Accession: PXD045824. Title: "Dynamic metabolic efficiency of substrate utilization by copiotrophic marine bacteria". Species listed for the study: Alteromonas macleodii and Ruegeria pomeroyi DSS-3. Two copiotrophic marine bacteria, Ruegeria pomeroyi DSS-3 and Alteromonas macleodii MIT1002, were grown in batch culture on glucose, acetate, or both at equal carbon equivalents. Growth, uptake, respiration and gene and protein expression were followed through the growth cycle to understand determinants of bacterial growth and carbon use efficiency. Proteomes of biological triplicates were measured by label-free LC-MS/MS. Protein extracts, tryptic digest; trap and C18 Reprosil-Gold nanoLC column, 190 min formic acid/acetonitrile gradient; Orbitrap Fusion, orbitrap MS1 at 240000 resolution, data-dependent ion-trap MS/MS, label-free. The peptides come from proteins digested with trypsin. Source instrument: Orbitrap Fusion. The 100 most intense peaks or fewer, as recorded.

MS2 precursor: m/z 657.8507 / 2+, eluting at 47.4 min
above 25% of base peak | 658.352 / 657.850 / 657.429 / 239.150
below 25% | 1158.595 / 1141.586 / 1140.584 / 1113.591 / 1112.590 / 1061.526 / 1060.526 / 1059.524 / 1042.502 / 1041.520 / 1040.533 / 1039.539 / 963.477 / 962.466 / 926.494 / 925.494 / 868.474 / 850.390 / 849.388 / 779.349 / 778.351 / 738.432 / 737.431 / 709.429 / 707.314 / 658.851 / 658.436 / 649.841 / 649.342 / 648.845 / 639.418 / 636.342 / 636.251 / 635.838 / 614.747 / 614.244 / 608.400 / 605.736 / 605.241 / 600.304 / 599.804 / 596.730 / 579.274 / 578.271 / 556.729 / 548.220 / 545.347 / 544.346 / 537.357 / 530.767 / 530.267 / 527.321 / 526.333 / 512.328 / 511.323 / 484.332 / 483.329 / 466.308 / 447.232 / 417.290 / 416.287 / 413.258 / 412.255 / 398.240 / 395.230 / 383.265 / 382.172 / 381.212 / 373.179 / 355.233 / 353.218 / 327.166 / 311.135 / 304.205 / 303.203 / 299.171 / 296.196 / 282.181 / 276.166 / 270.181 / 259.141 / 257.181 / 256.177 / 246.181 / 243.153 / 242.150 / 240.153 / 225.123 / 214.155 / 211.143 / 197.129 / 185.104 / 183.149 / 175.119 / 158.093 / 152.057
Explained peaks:
m/z 175.119: y1 +R
m/z 276.166: y2 +T
m/z 447.232: y4 +GN
m/z 578.271: y5 +M
m/z 707.314: y6 +E
m/z 778.351: y7 +A
m/z 849.388: y8 +A
m/z 962.466: y9 +L
m/z 1059.524: y10 +P
m/z 530.267: y10++
m/z 256.177: b2 +VR
m/z 737.431: b7
m/z 868.474: b8 +M
m/z 925.494: b9 +G
m/z 1039.539: b10 +N
m/z 1140.584: b11 +T
m/z 158.093: y1-NH3
m/z 259.141: y2-NH3
m/z 373.179: y3-NH3
m/z 1041.520: y10-H2O
m/z 1042.502: y10-NH3
m/z 599.804: y11-NH3++
m/z 239.150: b2-NH3
m/z 1112.590: a11
m/z 648.845: precursor-H2O++
m/z 649.342: precursor-NH3++
m/z 657.850: precursor++
m/z 183.149: int PL-CO
m/z 211.143: int PL
m/z 282.181: int PLA
m/z 353.218: int PLAA
m/z 240.153: b2-NH3 isotope
m/z 257.181: b2 isotope
m/z 530.767: y10++ isotope
m/z 579.274: y5 isotope
m/z 600.304: y11-NH3++ isotope
m/z 649.841: precursor-NH3++ isotope
m/z 658.352: precursor++ isotope
m/z 658.851: precursor++ 2nd isotope
m/z 738.432: b7 isotope
m/z 779.349: y7 isotope
m/z 850.390: y8 isotope
m/z 926.494: b9 isotope
m/z 963.477: y9 isotope
m/z 1060.526: y10 isotope
m/z 1061.526: y10 2nd isotope
m/z 1113.591: a11 isotope
m/z 1141.586: b11 isotope
Proposed peptides:
- VRPLAAEMGNTR [99%]
Modifications: none
Calculated mass: 1313.6874 Da
Error: -0.4 ppm
Matched intensity: 67%
Bond coverage: 10 of 11
Source protein: Precorrin-8X methylmutase (cobH, Q5LPI3)
Species: Ruegeria pomeroyi
Precursor neutral mass: 1313.687 Da
Residues the ladder does not order: V1-R2